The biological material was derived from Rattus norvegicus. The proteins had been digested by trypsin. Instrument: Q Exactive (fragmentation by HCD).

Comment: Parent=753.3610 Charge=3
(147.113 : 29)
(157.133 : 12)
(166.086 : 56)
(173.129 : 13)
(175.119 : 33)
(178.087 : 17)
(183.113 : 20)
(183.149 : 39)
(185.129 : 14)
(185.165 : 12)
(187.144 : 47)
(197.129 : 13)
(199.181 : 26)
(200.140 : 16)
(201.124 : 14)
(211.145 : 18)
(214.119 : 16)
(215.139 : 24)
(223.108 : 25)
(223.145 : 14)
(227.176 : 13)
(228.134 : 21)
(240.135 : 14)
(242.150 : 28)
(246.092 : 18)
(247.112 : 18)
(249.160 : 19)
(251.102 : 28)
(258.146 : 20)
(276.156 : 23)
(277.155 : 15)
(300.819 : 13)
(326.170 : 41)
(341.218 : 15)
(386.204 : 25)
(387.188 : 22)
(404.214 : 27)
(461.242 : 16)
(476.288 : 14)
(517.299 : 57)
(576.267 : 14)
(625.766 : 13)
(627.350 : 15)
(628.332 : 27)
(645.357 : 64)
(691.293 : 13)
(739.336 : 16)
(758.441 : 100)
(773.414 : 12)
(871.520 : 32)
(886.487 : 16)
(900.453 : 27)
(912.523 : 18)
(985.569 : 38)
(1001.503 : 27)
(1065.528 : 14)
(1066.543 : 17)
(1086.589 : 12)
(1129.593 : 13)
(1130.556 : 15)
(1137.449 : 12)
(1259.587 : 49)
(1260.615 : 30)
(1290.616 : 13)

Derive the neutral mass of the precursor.
That works out to 2257.061 Da: (m/z − 1.00728) × 3.

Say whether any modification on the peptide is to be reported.
The answer is no.

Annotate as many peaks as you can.
147.113 = y1, 276.156 = y2, 404.214 = y3, 517.299 = y4, 645.357 = y5, 758.441 = y6, 871.520 = y7, 985.569 = y8, 251.102 = b2, 461.242 = b4, 576.267 = b5, 739.336 = b6, 258.146 = y2-H2O, 386.204 = y3-H2O, 387.188 = y3-NH3, 627.350 = y5-H2O, 628.332 = y5-NH3, 223.108 = a2, 326.170 = int(PID), 341.218 = int(NLL), 691.293 = int(PIDYSD)

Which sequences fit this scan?
YSPIDYSDGSGMNLLQIQEK
How sure: 99%

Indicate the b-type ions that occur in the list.
b2, b4, b5 and b6.